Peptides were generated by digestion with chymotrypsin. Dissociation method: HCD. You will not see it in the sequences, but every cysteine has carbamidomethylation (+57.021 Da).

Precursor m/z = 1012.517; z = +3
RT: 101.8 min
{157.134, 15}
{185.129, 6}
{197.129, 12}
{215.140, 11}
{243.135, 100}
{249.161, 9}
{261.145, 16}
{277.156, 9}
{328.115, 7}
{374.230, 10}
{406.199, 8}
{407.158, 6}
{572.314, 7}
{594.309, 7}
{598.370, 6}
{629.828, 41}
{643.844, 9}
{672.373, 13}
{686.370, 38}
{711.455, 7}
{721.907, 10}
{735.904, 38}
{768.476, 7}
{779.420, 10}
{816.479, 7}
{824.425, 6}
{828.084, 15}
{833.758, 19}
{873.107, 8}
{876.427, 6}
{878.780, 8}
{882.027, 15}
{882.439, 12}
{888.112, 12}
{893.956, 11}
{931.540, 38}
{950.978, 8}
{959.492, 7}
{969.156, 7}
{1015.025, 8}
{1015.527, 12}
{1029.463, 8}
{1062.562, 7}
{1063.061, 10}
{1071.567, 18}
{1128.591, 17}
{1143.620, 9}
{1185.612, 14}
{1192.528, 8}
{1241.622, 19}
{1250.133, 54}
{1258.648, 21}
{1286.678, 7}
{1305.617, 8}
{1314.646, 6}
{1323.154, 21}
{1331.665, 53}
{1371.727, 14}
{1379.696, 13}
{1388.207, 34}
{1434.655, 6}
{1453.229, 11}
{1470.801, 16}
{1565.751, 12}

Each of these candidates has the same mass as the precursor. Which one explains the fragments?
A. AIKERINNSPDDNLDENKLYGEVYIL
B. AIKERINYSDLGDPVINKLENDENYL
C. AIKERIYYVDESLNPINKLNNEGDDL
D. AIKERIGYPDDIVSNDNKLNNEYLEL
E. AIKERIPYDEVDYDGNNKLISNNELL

Option D.

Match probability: 99%
Labelled peaks: 157.134 = a2; 185.129 = b2; 243.135 = y2-H2O; 249.161 = int YL-CO; 261.145 = y2; 277.156 = int YL; 328.115 = int PDD; 374.230 = y3; 406.199 = int EYL; 407.158 = int NEY; 572.314 = b10²⁺; 598.370 = b5; 629.828 = b11²⁺; 686.370 = b12²⁺; 711.455 = b6; 735.904 = b13²⁺; 768.476 = b7; 779.420 = b14²⁺; 893.956 = b16²⁺; 931.540 = b8; 950.978 = b17²⁺; 1015.025 = b18²⁺; 1015.527 = b18²⁺+i; 1062.562 = b19-H2O²⁺; 1063.061 = b19-NH3²⁺; 1071.567 = b19²⁺; 1128.591 = b20²⁺; 1143.620 = b10; 1185.612 = b21²⁺; 1241.622 = b11-NH3; 1250.133 = b22²⁺; 1258.648 = b11; 1323.154 = b23-NH3²⁺; 1331.665 = b23²⁺; 1371.727 = b12; 1379.696 = b24-NH3²⁺; 1388.207 = b24²⁺; 1470.801 = b13; 1565.751 = y13